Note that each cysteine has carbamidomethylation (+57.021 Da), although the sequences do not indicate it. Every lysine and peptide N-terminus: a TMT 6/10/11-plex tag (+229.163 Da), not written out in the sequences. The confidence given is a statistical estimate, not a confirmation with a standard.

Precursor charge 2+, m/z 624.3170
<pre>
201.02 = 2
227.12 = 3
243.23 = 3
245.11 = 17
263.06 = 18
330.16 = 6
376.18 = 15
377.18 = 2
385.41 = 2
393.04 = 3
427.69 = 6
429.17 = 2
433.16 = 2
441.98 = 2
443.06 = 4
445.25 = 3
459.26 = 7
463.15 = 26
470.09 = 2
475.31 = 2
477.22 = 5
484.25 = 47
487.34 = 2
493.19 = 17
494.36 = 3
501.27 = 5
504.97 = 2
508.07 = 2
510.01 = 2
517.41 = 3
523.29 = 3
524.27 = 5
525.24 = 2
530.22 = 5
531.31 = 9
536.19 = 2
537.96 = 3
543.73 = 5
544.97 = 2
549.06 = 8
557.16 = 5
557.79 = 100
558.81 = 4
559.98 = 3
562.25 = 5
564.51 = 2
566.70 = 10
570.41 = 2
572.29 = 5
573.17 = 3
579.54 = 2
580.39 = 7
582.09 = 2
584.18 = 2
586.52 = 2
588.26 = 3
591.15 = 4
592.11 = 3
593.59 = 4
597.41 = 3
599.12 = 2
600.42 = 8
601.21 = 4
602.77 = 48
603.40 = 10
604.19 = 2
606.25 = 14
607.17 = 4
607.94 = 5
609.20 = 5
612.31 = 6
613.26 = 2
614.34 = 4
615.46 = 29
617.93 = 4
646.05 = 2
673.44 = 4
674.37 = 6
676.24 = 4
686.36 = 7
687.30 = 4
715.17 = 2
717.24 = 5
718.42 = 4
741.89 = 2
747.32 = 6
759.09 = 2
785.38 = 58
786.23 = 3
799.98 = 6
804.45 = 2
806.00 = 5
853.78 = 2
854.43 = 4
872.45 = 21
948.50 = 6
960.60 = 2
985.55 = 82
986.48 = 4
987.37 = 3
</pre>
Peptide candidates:
- DGVANVSIED: secure
Mods: only the fixed ones
Error: -4.0 ppm
Cleavages seen: 6 of 9
Fragment annotation: 245.11 -> y(2)-18; 263.06 -> y(2); 376.18 -> y(3); 377.18 -> y(3) 13C; 463.15 -> y(4); 501.27 -> b(3); 562.25 -> y(5); 572.29 -> b(4); 615.46 -> precursor-18(2+); 676.24 -> y(6); 686.36 -> b(5); 687.30 -> b(5) 13C; 747.32 -> y(7); 785.38 -> b(6); 786.23 -> b(6) 13C; 854.43 -> b(7)-18; 872.45 -> b(7); 985.55 -> b(8); 986.48 -> b(8) 13C

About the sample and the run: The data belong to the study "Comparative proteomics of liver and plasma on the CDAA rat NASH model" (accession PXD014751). The sample was obtained from Rattus norvegicus. Recorded for this sample: strain: Han Wistar (RjHan:WI); time: 12 weeks on diet; diet: CDAA and CSAA animals mixed in one TMT plex. Digestion enzyme: trypsin. Instrument: Orbitrap Fusion Lumos, CID. Low-resolution MS/MS; allow 0.5 m/z on fragment masses.